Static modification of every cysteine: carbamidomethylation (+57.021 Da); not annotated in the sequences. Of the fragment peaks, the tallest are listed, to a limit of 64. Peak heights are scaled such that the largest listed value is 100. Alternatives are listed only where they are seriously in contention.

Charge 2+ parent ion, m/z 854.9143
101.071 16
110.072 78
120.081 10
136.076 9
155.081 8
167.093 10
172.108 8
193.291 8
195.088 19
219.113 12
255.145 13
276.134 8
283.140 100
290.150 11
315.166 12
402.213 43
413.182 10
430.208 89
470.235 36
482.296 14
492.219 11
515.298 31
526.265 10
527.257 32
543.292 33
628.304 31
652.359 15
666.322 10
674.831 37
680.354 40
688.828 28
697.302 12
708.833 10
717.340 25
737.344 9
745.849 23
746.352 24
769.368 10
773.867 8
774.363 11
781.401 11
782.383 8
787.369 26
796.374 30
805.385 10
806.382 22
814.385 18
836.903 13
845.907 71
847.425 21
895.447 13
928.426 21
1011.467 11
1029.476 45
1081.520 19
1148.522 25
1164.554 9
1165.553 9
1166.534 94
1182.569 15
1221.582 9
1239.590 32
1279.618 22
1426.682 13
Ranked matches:
1. PGQFIHTNWTGHGGTV (0.99)
Mods: none
Chemical formula: C77H109N23O22
Monoisotopic mass: 1707.8118 Da
Precursor error: +1.3 ppm
Matched intensity: 85%
Taxon: Homo sapiens
Measured neutral mass: 1707.814 Da
Order not fixed by the main ion series: none
Explained peaks: 101.071 Q immonium; 110.072 H immonium; 120.081 F immonium; 155.081 b(2); 167.093 int. GH-CO; 195.088 int. GH; 255.145 a(3); 276.134 int. QF; 283.140 b(3); 315.166 y(4)-H2O; 402.213 a(4); 413.182 b(4)-NH3; 430.208 b(4); 470.235 y(5); 515.298 a(5); 526.265 b(5)-NH3; 527.257 y(6); 543.292 b(5); 628.304 y(7); 652.359 a(6); 680.354 b(6); 688.828 b(12)^2+; 717.340 b(13)^2+; 745.849 b(14)^2+; 746.352 b(14)^2+ M+1; 769.368 y(14)-NH3^2+; 781.401 b(7); 787.369 b(15)-H2O^2+; 796.374 b(15)^2+; 806.382 y(15)^2+; 814.385 y(8); 845.907 precursor-H2O^2+; 895.447 b(8); 928.426 y(9); 1011.467 y(10)-H2O; 1029.476 y(10); 1081.520 b(9); 1148.522 y(11)-H2O; 1164.554 b(10)-H2O; 1165.553 b(10)-H2O M+1; 1166.534 y(11); 1182.569 b(10); 1221.582 b(11)-H2O; 1239.590 b(11); 1279.618 y(12); 1426.682 y(13)

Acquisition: The sample was prepared from Homo sapiens. Recorded for this sample: material: saliva; clinical group: healthy; fraction: 5. Fragment ions were generated by HCD.